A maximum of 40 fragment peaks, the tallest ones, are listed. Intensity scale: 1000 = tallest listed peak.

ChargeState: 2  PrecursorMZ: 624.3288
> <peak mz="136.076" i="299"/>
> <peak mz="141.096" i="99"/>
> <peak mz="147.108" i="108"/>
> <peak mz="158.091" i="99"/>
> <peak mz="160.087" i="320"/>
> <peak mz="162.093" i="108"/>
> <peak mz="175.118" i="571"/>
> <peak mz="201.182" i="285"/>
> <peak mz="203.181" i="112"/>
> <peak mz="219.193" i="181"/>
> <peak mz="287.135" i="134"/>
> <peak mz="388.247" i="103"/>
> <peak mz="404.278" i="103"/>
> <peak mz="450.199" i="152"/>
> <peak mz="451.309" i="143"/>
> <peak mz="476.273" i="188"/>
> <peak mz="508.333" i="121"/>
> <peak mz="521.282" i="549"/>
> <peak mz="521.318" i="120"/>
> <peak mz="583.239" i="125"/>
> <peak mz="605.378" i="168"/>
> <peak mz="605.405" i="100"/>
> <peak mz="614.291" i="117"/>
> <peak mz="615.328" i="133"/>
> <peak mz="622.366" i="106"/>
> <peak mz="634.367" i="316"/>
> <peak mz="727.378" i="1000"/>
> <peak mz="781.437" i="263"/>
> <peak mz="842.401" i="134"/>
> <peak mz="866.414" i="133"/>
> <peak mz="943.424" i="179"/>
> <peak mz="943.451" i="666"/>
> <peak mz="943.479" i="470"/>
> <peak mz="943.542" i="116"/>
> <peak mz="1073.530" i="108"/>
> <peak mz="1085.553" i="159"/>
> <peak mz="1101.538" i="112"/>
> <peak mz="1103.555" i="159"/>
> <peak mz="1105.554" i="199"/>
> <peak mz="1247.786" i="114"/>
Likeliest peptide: [iTRAQ8plex]-TDLFYER
Probability: 0.99
Mods: an iTRAQ 8-plex tag on the N-terminus; Molecular formula: C50[13C]7H86N13[15N]O17; Cleavages seen: 5 of 6; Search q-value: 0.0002; Species: Mus musculus; Stretches of unproven order: Y5-E6
What each peak is:
727.378  y5
175.118  y1
521.282  b2
634.367  b3
136.076  Imm-Y
781.437  b4
450.199  y3-NH3
842.401  y6
287.135  y2-NH3
615.328  precursor-H2O++
614.291  y4
1073.530  b6
158.091  y1-NH3

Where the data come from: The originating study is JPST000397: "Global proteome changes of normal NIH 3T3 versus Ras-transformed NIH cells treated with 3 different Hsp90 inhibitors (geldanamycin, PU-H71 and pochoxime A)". The sample was taken from Mus musculus. Conditions of this sample: material: cultured fibroblast cells; time: 24 h treatment; medium: DMEM with 10% fetal bovine serum; mixed in run: normal NIH-3T3 and Ras-transformed NIH-3T3 cells treated with vehicle (DMSO), geldanamycin, PU-H71 or pochoxime A. The protein sample was treated with trypsin for digestion. These spectra were measured on TripleTOF 5600.